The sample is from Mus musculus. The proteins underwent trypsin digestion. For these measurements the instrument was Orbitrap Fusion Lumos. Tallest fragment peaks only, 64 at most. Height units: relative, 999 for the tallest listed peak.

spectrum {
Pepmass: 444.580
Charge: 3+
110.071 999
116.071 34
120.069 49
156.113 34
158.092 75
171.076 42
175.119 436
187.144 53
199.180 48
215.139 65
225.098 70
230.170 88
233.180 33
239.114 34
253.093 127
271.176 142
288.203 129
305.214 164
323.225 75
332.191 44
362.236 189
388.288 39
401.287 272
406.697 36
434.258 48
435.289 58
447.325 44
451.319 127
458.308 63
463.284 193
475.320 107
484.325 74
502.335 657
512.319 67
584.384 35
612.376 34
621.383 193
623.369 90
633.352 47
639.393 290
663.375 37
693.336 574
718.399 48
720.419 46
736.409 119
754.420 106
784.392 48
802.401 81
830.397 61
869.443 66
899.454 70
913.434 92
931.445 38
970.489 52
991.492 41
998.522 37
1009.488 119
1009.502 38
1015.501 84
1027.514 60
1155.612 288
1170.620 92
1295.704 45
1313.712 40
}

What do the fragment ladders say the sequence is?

Since the precursor at m/z 444.580 has charge 3+, its neutral mass is 1330.718 Da.

y ions read from the C-terminal end; the starting point is water plus a proton (19.018):
y1 175.119: +156.101 = R
y2 288.203: +113.084 = L/I
y3 401.287: +113.084 = L/I
y4 502.335: +101.048 = T
y5 639.393: +137.058 = H
y6 754.420: +115.027 = D
y7 869.443: +115.023 = D
y8 970.489: +101.046 = T
Last y ion to MH+: 361.24 = G with the terminal +304.21

b ions, from the N-terminus, starting at a proton (1.007):
b1 362.236: +361.229 = G with the terminal +304.21
b2 463.284: +101.048 = T
b4 693.336: +230.052 = tentatively D + D
b5 830.397: +137.061 = H
b6 931.445: +101.048 = T
From the last b ion to the whole peptide (MH+ - H2O): 382.27 = an open gap

(+304.21)-GTDDHTLIR matches; calculated mass 1330.717 Da. Telling L from I takes more than these masses.

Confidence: confident
What each peak is: {"y1": 175.119, "y2": 288.203, "y3": 401.287, "y4": 502.335, "y5": 639.393, "y6": 754.420, "y7": 869.443, "y8": 970.489, "b1": 362.236, "b2": 463.284, "b4": 693.336, "b5": 830.397, "b6": 931.445, "y1-NH3": 158.092, "y2-NH3": 271.176, "y4-H2O": 484.325, "y5-H2O": 621.383, "y6-H2O": 736.409, "b5-H2O(2+)": 406.697, "b6-H2O": 913.434, "a2": 435.289, "a5": 802.401, "int TL-CO": 187.144, "int TL": 215.139, "int DH-CO": 225.098, "int HT": 239.114, "int DH": 253.093, "imm H": 110.071, "whole tag": 305.214}